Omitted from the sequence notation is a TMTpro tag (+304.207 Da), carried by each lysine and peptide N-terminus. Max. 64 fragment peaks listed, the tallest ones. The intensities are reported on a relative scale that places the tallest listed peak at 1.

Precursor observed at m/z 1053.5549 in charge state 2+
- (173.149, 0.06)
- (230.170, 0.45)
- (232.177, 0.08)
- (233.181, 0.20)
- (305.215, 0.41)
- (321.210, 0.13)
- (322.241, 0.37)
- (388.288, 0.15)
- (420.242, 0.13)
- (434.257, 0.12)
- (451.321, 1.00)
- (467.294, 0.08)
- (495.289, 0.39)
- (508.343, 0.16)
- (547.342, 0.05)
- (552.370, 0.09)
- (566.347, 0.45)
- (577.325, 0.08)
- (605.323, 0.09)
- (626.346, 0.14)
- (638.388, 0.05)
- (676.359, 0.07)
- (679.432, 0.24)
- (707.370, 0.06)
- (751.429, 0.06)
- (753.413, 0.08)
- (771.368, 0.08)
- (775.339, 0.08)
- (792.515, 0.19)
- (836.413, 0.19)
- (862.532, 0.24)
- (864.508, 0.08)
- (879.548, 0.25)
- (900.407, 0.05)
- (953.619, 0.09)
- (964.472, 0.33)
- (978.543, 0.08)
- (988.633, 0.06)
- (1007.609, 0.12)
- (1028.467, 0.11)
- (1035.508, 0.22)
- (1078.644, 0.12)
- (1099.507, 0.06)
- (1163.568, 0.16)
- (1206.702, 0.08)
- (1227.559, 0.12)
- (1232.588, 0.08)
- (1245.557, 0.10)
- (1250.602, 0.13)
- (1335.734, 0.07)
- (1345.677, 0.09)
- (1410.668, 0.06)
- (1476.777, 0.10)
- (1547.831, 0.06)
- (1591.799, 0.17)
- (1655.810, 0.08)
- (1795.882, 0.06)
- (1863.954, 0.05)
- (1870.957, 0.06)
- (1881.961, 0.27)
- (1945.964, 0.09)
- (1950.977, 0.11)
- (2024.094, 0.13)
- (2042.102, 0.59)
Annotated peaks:
m/z 451.321: y1
m/z 566.347: y2
m/z 679.432: y3
m/z 792.515: y4
m/z 879.548: y5
m/z 1007.609: y6
m/z 1078.644: y7
m/z 1206.702: y8
m/z 1335.734: y9
m/z 495.289: b1
m/z 771.368: b3
m/z 900.407: b4
m/z 1028.467: b5
m/z 1099.507: b6
m/z 1227.559: b7
m/z 1547.831: y11-CH4SO
m/z 707.370: b3-CH4SO
m/z 836.413: b4-CH4SO
m/z 964.472: b5-CH4SO
m/z 1035.508: b6-CH4SO
m/z 1163.568: b7-CH4SO
m/z 1250.602: b8-CH4SO
m/z 1591.799: b11-CH4SO
m/z 467.294: a1
m/z 305.215: tag ion
Candidates, best first:
- W(kyn)M(ox)EEQAQSLIDK [90%]
Mods: oxidation to kynurenine on W1 and oxidation on M2
Formula: C79[13C]14H150N18[15N]4O30S
Matched intensity: 50%
Backbone bonds with an ion: 10 of 11
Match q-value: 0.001
Stretches of unproven order: M2-E3

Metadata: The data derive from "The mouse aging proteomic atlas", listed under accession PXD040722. Sample: Mus musculus. Sample details: strain: C57BL/6J; genotype: wild type; mixed in run: ages 6, 15, 24 and 30 months. The protease used was trypsin. The experiment used Orbitrap Fusion Lumos as its mass spectrometer.